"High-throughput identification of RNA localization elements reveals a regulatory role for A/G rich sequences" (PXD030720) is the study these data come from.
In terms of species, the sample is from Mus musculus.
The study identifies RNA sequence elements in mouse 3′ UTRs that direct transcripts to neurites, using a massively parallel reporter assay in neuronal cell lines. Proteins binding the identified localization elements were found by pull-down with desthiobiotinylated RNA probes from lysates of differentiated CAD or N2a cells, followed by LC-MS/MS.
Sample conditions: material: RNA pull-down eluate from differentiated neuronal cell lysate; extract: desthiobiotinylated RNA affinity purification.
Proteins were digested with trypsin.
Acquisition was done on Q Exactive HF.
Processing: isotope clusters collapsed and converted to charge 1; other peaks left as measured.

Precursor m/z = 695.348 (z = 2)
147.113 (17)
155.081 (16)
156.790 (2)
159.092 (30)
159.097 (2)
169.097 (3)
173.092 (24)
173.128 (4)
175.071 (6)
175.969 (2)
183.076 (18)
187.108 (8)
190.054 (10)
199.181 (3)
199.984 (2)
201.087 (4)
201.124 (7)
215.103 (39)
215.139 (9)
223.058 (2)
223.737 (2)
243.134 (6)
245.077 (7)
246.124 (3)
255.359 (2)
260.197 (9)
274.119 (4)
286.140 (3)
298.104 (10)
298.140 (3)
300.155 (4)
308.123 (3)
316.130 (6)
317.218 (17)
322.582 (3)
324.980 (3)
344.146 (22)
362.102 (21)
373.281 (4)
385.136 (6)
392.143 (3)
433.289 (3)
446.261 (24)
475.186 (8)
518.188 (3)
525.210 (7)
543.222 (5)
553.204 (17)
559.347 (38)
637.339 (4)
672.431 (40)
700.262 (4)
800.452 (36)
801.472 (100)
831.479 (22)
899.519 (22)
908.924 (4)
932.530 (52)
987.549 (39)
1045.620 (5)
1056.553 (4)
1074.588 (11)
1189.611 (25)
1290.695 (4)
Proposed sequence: EADSWEIIEGLK
ID confidence: 0.99
Lower-ranked matches: none found
Elemental formula: C62H96N14O22 | Explained intensity: 55% | Backbone bonds with an ion: 10 of 11 | Protein match: Oxysterol-binding protein-related protein 6 (Osbpl6, Q8BXR9) | Protein positions: 66-77 | Taxon: Mus musculus
Ion assignments: 147.113 y1, 159.092 immonium W, 173.092 a2, 183.076 b2-H2O, 201.087 b2, 215.139 internal EI-CO, 243.134 internal EI, 246.124 internal SW-CO, 260.197 y2, 274.119 internal SW, 298.104 b3-H2O, 300.155 internal IEG, 316.130 internal WE, 317.218 y3, 385.136 b4-H2O, 446.261 y4, 518.188 internal DSWE, 559.347 y5, 672.431 y6, 700.262 b6-H2O, 801.472 y7, 987.549 y8, 1074.588 y9, 1189.611 y10